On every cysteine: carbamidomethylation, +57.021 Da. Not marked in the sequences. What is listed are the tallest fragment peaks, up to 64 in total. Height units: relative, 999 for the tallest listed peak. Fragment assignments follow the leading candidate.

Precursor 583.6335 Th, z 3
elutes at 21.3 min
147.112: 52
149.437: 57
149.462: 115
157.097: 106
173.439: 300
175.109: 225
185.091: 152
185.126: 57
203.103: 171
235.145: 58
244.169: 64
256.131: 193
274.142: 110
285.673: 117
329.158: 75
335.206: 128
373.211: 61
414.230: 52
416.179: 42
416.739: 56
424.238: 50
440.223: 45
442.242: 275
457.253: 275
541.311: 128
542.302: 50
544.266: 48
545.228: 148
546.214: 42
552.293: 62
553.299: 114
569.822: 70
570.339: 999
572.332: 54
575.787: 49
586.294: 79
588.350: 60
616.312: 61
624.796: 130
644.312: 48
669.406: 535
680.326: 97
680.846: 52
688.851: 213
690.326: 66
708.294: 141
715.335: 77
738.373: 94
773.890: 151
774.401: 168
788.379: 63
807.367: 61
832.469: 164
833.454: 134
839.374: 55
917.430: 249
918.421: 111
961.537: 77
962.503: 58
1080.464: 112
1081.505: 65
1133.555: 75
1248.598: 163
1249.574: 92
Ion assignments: y1 +K (147.112) | y4 +N[Ammonia-loss]GR (457.253) | y5 +L (570.339) | y5++ (285.673) | y6 +V (669.406) | y6++ (335.206) | y7 +Y (832.469) | y7++ (416.739) | y10 +GDE (1133.555) | y11 +D (1248.598) | y11++ (624.796) | y12++ +K (688.851) | y13++ +V (738.373) | y14++ +A (773.890) | b2 +TT (203.103) | b3 +A (274.142) | b4 +V (373.211) | b8 (788.379) | b9 +E (917.430) | b10 +Y (1080.464) | y4-NH3 (440.223) | y5-NH3 (553.299) | y12-NH3++ (680.326) | b2-H2O (185.091) | b3-H2O (256.131) | b14-NH3++ (715.335) | a2 (175.109) | internal KDGD (416.179)
Rank 1: TTAVKDGDEYVLN[Ammonia-loss]GRK
How sure: fair, 70%
Could also be: none of these (speculative, 30%)
Neutral mass: 1747.879 Da

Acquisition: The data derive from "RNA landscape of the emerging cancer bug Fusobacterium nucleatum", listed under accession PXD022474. Taxonomy: Fusobacterium nucleatum subsp. nucleatum ATCC 23726. Sample conditions: strain: ATCC 23726. Proteolysis was carried out with trypsin. Run on Orbitrap Fusion, fragmented with HCD.